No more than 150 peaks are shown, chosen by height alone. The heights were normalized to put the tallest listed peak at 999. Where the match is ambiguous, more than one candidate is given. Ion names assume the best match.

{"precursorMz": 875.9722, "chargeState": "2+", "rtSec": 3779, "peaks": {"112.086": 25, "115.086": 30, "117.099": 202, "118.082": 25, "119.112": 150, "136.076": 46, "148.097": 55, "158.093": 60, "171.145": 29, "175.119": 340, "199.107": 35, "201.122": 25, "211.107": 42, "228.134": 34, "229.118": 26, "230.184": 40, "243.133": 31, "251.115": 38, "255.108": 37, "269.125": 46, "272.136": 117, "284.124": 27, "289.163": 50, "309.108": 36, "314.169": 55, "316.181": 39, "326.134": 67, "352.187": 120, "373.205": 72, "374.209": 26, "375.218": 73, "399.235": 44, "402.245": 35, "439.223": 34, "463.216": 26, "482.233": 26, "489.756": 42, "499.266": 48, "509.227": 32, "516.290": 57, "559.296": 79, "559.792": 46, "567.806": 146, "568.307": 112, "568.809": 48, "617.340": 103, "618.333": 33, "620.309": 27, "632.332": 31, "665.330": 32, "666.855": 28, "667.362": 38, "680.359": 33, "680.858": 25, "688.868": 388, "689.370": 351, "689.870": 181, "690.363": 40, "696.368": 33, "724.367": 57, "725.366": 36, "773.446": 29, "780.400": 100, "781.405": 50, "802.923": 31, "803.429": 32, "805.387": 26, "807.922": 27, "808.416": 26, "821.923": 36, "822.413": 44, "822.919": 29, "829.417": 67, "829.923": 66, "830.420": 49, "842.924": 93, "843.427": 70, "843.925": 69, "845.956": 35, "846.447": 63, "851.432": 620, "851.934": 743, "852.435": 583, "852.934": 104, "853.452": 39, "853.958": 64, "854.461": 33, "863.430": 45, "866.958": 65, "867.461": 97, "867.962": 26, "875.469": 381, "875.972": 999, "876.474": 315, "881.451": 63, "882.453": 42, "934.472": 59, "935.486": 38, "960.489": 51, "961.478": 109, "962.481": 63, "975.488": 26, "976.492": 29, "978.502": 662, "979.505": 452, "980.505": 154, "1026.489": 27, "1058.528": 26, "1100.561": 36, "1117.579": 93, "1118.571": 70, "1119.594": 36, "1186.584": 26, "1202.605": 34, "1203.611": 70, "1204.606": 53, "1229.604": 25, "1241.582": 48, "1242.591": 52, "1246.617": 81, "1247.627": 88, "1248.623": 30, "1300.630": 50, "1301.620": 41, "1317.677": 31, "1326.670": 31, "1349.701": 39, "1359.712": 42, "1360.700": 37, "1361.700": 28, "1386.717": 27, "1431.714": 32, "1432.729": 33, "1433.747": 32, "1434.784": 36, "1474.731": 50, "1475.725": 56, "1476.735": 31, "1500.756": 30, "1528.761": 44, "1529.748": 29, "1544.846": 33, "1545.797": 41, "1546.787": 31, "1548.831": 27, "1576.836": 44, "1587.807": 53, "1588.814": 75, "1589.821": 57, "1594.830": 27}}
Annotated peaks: y1 +R (175.119), y2 +N (289.163), y3 +L (402.245), y4 +N (516.290), y6 +YT (780.400), y7 +T (881.451), y8 +P (978.502), y8++ (489.756), y10++ +ER (632.332), y11++ +I (688.868), y13++ +LD (802.923), b3 +[Dimethyl:2H(4)]-NLD (375.218), b5 +IE (617.340), b6 +R (773.446), b9++ +PTY (567.806), b10++ +T (618.333), b11 +N (1349.701), b13 +LN (1576.836), y1-NH3 (158.093), y2-NH3 (272.136), y4-NH3 (499.266), y7-H2O (863.430), y8-H2O (960.489), y8-NH3 (961.478), y10-NH3 (1246.617), y11-NH3 (1359.712), y11-NH3++ (680.359), y12-NH3 (1474.731), y13-NH3 (1587.807), b9-NH3 (1117.579), b9-NH3++ (559.296), a1 (119.112), a13 (1548.831), p-NH3++ (867.461), p++ (875.972), internal PT (199.107), internal LD-CO (201.122), internal NL (228.134), internal LD (229.118), internal IE (243.133), internal IER (399.235), internal PTYT (463.216), immonium R-NH3 (112.086), immonium Y (136.076), b9-NH3++ iso1 (559.792), b9++ iso1 (568.307), b9++ iso2 (568.809), y11-NH3++ iso1 (680.858), y11++ iso1 (689.370), y11++ iso2 (689.870), y6 iso1 (781.405), y13++ iso1 (803.429), p-NH3++ iso1 (867.962), p++ iso1 (876.474), y7 iso1 (882.453), y8-NH3 iso1 (962.481), y8 iso1 (979.505), y8 iso2 (980.505), y10-NH3 iso1 (1247.627), y10-NH3 iso2 (1248.623), y12-NH3 iso1 (1475.725), y12-NH3 iso2 (1476.735), y13-NH3 iso1 (1588.814), y13-NH3 iso2 (1589.821)
Best match: [Dimethyl:2H(4)]-NLDIERPTYTNLNR (0.90)
Calculated mass: 1749.9312 Da
Precursor mass error: -0.7 ppm
Explained intensity: 54%
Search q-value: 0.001
Neutral mass: 1749.930 Da
Order taken from the database: L2-D3

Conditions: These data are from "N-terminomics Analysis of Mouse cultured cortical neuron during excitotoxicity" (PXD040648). Species sampled: Mus musculus. RIPA lysates, acetone precipitation, reduction/alkylation, light/heavy formaldehyde dimethylation, 1:1 mixing, trypsin digestion, polyglycerol-aldehyde negative selection of N-terminal peptides (TAILS), SDB-RPS desalting, fractionation, LC-MS/MS on LTQ-Orbitrap. Experimental condition: strain: C57BL/6; material: primary cortical neurons (embryonic, 7 days in vitro); medium: neurobasal medium with B27; extract: N-terminal peptide enrichment (TAILS); fraction: fraction 2. The digesting enzyme was trypsin. Precursors were fragmented using HCD; instrument: LTQ Orbitrap.